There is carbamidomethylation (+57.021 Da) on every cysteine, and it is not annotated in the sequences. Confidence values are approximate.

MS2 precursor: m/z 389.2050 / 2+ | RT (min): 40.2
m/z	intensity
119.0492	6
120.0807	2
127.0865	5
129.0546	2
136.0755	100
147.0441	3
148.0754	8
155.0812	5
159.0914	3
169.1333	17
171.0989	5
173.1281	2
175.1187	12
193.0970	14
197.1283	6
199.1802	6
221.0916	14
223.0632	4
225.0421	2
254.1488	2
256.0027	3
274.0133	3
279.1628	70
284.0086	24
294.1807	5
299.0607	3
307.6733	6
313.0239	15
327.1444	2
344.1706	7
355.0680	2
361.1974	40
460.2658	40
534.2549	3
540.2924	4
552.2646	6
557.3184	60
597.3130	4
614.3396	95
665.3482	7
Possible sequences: {"YGPVWR": "high, 99%"}
Monoisotopic mass: 776.3970 Da
Mass error: -1.9 ppm
From protein: Cytochrome P450 2U1 (CYP2U1, Q7Z449)
Location: 170-175
Protein's organism: Homo sapiens
Residues the ladder does not order: none
Interpreted peaks:
119.0492	6	unknown
120.0807	2	unknown
127.0865	5	GP-CO internal
129.0546	2	unknown
136.0755	100	immonium Y
147.0441	3	unknown
148.0754	8	unknown
155.0812	5	GP internal
159.0914	3	immonium W
169.1333	17	PV-CO internal
171.0989	5	unknown
173.1281	2	unknown
175.1187	12	y1
193.0970	14	a2
197.1283	6	PV internal
199.1802	6	unknown
221.0916	14	b2
223.0632	4	unknown
225.0421	2	unknown
254.1488	2	GPV internal
256.0027	3	unknown
274.0133	3	unknown
279.1628	70	y4++
284.0086	24	unknown
294.1807	5	unknown
299.0607	3	unknown
307.6733	6	y5++
313.0239	15	unknown
327.1444	2	unknown
344.1706	7	y2-NH3
355.0680	2	unknown
361.1974	40	y2
460.2658	40	y3
534.2549	3	unknown
540.2924	4	y4-NH3
552.2646	6	unknown
557.3184	60	y4
597.3130	4	y5-NH3
614.3396	95	y5
665.3482	7	unknown

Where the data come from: Species sampled: Homo sapiens. Precursor fragmentation: HCD.